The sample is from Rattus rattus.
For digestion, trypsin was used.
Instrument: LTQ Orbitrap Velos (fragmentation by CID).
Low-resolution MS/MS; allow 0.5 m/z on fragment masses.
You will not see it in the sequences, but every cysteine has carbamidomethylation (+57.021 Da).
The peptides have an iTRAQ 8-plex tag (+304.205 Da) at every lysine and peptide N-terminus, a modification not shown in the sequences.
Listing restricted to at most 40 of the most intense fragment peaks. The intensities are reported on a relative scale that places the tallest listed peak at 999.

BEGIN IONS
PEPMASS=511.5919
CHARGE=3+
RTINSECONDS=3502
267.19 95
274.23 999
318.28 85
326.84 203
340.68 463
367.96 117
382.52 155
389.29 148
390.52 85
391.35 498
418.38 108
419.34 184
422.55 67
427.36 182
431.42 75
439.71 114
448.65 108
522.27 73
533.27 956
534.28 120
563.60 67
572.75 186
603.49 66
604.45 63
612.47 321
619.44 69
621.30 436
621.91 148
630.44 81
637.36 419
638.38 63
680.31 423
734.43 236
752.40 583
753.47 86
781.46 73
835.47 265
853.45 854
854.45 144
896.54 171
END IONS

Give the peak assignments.
274.23: y2, 389.29: y3, 637.36: y5, 752.40: y6, 853.45: y7, 427.36: y7^2, 419.34: b1, 533.27: b2, 267.19: b2^2, 340.68: b3^2, 781.46: b4, 896.54: b5, 448.65: b5^2, 522.27: b6^2, 572.75: b7^2, 630.44: b8^2, 619.44: y5-18, 734.43: y6-18, 367.96: y6-18^2, 835.47: y7-18, 418.38: y7-18^2, 439.71: b5-18^2, 621.30: b8-18^2, 391.35: a1, 680.31: b9^2 or b3, 534.28: b2+i, 638.38: y5+i, 854.45: y7+i

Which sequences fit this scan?
NNFTDFTDVR (high)